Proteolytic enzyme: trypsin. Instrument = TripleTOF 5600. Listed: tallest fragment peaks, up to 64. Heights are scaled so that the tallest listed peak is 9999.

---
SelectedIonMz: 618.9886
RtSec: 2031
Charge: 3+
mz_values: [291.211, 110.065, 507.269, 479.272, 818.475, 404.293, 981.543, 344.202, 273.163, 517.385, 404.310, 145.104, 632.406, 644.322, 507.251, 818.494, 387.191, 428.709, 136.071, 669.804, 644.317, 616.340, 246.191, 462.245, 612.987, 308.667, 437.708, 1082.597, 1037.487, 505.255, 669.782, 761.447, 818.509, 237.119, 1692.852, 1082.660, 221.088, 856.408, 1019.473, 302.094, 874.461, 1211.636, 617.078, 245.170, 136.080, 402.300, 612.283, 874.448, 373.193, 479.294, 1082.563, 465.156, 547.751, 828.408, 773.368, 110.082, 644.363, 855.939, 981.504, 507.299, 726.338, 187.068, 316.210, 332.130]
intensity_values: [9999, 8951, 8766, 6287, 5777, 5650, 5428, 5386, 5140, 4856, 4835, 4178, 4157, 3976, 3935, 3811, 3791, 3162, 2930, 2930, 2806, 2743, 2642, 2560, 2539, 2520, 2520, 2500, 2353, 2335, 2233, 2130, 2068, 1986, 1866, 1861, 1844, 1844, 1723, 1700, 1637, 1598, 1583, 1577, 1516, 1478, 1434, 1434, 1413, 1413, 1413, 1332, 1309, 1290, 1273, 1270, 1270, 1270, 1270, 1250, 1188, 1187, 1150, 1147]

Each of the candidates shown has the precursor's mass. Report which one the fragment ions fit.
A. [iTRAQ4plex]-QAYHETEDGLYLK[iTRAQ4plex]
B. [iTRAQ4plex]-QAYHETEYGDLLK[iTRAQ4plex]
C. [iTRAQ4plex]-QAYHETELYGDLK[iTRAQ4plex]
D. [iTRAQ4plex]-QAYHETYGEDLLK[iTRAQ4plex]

Option D: [iTRAQ4plex]-QAYHETYGEDLLK[iTRAQ4plex]. b and y ion matches: 13 for A, 17 for B, 13 for C and 21 for D.

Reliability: very strong, 99%
Annotation: [(245.170, "a1"), (273.163, "b1"), (291.211, "y1"), (316.210, "a2"), (344.202, "b2"), (387.191, "b5(2+)"), (404.293, "y2"), (428.709, "b6-H2O(2+)"), (437.708, "b6(2+)"), (479.272, "a3"), (507.269, "b3"), (517.385, "y3"), (547.751, "b8(2+)"), (612.283, "b9(2+)"), (612.987, "precursor-H2O(3+)"), (632.406, "y4"), (644.322, "b4"), (669.782, "b10(2+)"), (726.338, "b11(2+)"), (761.447, "y5"), (773.368, "b5"), (818.475, "y6"), (856.408, "b6-H2O"), (981.543, "y7"), (1019.473, "b7-H2O"), (1037.487, "b7"), (1082.597, "y8"), (1211.636, "y9")]